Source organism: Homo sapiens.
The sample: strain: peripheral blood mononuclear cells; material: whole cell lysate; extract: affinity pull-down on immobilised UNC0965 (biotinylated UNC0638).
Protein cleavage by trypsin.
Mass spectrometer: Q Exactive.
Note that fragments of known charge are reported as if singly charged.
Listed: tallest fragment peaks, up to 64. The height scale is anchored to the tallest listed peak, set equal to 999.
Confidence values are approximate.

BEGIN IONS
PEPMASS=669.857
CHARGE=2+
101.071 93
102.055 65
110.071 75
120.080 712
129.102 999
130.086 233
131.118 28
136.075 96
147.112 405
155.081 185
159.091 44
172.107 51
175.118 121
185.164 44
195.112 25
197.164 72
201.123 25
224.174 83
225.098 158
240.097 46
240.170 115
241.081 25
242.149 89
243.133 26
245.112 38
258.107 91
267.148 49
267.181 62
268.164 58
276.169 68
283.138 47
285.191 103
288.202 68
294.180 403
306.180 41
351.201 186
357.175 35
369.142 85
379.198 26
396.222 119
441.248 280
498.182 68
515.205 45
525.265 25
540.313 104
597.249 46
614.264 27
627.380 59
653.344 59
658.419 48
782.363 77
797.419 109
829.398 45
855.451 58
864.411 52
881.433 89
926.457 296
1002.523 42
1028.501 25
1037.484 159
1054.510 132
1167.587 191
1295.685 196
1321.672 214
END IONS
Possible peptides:
1. [+43.0058]-KLQEQEVFFK - 90%
Modifications: carbamylation on the N-terminus; Chemical formula: C62H95N15O18; Monoisotopic mass: 1337.6980 Da; Bonds covered: 8 of 9; Taxon: Homo sapiens; Measured neutral mass: 1337.699 Da
Peaks accounted for: y1-H2O 129.10; imm. F 120.08; y1 147.11; y2 294.18; y7 926.46; y3 441.25; y1-NH3 130.09; y8-NH3 1037.48; y8 1054.51; b3-NH3 396.22; y6 797.42; y4 540.31; b2 285.19; imm. Q 101.07; QE internal 258.11; b7-NH3 881.43; LQ internal 242.15; b6-NH3 782.36; y2-H2O 276.17; imm. E 102.06; b2-H2O 267.18; b2-NH3 268.16; b1 172.11; QE-H2O internal 240.10; QEQE internal 515.21; QEV internal 357.18; b4-NH3 525.27; b8-NH3 1028.50